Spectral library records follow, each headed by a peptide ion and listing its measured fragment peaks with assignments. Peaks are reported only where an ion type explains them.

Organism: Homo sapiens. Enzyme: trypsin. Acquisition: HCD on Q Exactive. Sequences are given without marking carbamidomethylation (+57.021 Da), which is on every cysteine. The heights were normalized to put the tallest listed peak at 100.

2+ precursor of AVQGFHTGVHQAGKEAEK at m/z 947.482
143.117: 12.6 a2
147.112: 9.4 y1
171.112: 12.5 b2
347.192: 33.4 y3
356.192: 17.3 b4
458.224: 11.0 y4-H2O
475.266: 15.2 a5
476.233: 29.1 y4
503.261: 11.3 b5
604.324: 9.7 y5
640.319: 35.5 b6
661.352: 32.3 y6
687.347: 10.4 y13-H2O^2
687.849: 10.7 y13-H2O^2 isotope
696.353: 32.8 y13^2
732.388: 36.9 y7
741.367: 25.9 b7
765.391: 14.7 b15-H2O^2
769.888: 12.2 y14^2
774.387: 19.1 b15^2
780.379: 9.9 b8-H2O
789.389: 19.8 y15-H2O^2
798.396: 41.6 b8
809.907: 35.8 b16^2
843.426: 13.6 y8-NH3
853.422: 19.9 y16-H2O^2
853.917: 51.6 y16-NH3^2
860.438: 25.6 y8
862.430: 23.4 y16^2
865.416: 10.5 b17-H2O^2
865.920: 18.1 b17-NH3^2
874.427: 60.1 b17^2
879.442: 8.3 b9-H2O
897.457: 40.3 b9
938.477: 100.0 precursor-H2O^2
979.487: 8.1 y9-H2O
997.505: 46.1 y9
1006.521: 9.6 a10
1034.517: 31.2 b10
1096.574: 8.5 y10
1153.593: 48.4 y11
1162.581: 30.7 b11
1233.611: 22.6 b12
1254.644: 52.4 y12
1290.623: 9.0 b13
1373.690: 9.3 y13-H2O
1391.701: 46.6 y13
1529.758: 12.5 b15-H2O
1538.762: 8.8 y14
1595.790: 20.4 y15
Conf.: almost certain, 99%

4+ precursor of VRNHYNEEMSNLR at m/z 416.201
120.081: 10.8 b2-NH3^2
136.076: 45.7 Imm-Y
158.092: 14.4 y1-NH3
175.119: 100.0 y1
202.082: 10.1 internal SN
226.082: 9.3 internal NE-H2O
244.092: 7.5 internal NE
271.175: 12.1 y2-NH3
288.203: 81.2 y2
335.674: 11.3 b5^2
384.183: 9.0 b6-NH3^2
385.219: 26.9 y3-NH3
392.695: 75.5 b6^2
402.244: 46.2 y3
448.706: 11.8 b7-NH3^2
457.216: 93.1 b7^2
471.271: 8.7 y4-H2O
472.252: 16.8 y4-NH3
479.283: 11.9 a4
489.277: 95.2 y4
507.278: 50.1 b4
512.734: 12.7 b8-H2O^2
513.226: 17.1 b8-NH3^2
521.738: 74.8 b8^2
620.312: 24.3 y5
642.345: 10.9 a5
670.339: 23.9 b5
784.386: 9.6 b6
Conf.: almost certain, 99%

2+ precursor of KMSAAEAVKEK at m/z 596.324
84.045: 7.2 Imm-E-H2O
84.081: 75.0 Imm-K-NH3
101.108: 4.6 a1
102.056: 5.5 Imm-E
129.102: 100.0 y1-H2O
130.086: 9.4 y1-NH3
147.113: 12.2 y1
258.145: 9.4 y2-H2O
260.142: 6.7 b2
276.155: 8.1 y2
404.250: 9.4 y3
574.354: 5.5 y5
587.809: 16.0 precursor-NH3^2
689.333: 4.4 b7
774.436: 6.6 y7
788.391: 9.8 b8
845.472: 5.6 y8
932.503: 36.7 y9
1063.544: 22.5 y10
Conf.: almost certain, 99%